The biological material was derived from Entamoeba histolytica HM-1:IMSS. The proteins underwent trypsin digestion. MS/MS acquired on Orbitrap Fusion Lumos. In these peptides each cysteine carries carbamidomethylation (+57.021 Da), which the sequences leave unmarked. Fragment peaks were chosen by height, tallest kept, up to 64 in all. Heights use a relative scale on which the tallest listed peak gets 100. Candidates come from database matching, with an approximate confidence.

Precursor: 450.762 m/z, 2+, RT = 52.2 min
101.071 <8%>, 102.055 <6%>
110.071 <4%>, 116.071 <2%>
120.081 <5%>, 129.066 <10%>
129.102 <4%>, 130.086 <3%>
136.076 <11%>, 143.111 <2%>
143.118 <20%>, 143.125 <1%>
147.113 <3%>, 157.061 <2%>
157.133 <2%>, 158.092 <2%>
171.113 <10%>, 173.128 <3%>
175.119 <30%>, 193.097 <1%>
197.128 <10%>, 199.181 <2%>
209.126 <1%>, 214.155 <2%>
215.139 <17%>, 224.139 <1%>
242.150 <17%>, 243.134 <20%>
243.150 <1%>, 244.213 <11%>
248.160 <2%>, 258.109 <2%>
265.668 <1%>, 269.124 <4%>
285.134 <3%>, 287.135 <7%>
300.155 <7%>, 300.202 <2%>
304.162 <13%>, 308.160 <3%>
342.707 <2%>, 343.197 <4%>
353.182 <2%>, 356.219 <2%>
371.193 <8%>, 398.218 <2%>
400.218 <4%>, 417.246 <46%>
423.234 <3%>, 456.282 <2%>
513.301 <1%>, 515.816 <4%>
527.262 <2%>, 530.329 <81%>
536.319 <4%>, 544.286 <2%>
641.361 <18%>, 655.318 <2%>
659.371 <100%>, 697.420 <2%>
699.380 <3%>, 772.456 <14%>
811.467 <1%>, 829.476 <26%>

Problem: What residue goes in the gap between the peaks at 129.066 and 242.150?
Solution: Measured gap 113.084 versus residue mass 113.084: a match to leucine or isoleucine (L/I).

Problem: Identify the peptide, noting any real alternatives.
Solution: AGLEIIER
Certainty: 99%

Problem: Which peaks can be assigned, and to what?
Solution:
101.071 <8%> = a2, 102.055 <6%> = imm E
110.071 <4%> = none, 116.071 <2%> = none
120.081 <5%> = none, 129.066 <10%> = b2
129.102 <4%> = none, 130.086 <3%> = none
136.076 <11%> = none, 143.111 <2%> = none
143.118 <20%> = int GL-28, 143.125 <1%> = none
147.113 <3%> = none, 157.061 <2%> = none
157.133 <2%> = none, 158.092 <2%> = y1-17
171.113 <10%> = int GL, 173.128 <3%> = none
175.119 <30%> = y1, 193.097 <1%> = none
197.128 <10%> = none, 199.181 <2%> = none
209.126 <1%> = none, 214.155 <2%> = a3
215.139 <17%> = int LE-28, 224.139 <1%> = b3-18
242.150 <17%> = b3, 243.134 <20%> = int LE
243.150 <1%> = none, 244.213 <11%> = none
248.160 <2%> = none, 258.109 <2%> = none
265.668 <1%> = y4^2+, 269.124 <4%> = none
285.134 <3%> = none, 287.135 <7%> = y2-17
300.155 <7%> = int GLE, 300.202 <2%> = none
304.162 <13%> = y2, 308.160 <3%> = none
342.707 <2%> = none, 343.197 <4%> = a4
353.182 <2%> = b4-18, 356.219 <2%> = int LEI
371.193 <8%> = b4, 398.218 <2%> = none
400.218 <4%> = y3-17, 417.246 <46%> = y3
423.234 <3%> = none, 456.282 <2%> = none
513.301 <1%> = y4-17, 515.816 <4%> = none
527.262 <2%> = none, 530.329 <81%> = y4
536.319 <4%> = none, 544.286 <2%> = none
641.361 <18%> = y5-18, 655.318 <2%> = none
659.371 <100%> = y5, 697.420 <2%> = none
699.380 <3%> = none, 772.456 <14%> = y6
811.467 <1%> = y7-18, 829.476 <26%> = y7

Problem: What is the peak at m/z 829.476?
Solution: m/z 829.476 is y7: the last 7 residues (GLEIIER), charge 1+.

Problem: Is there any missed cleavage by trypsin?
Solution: None present.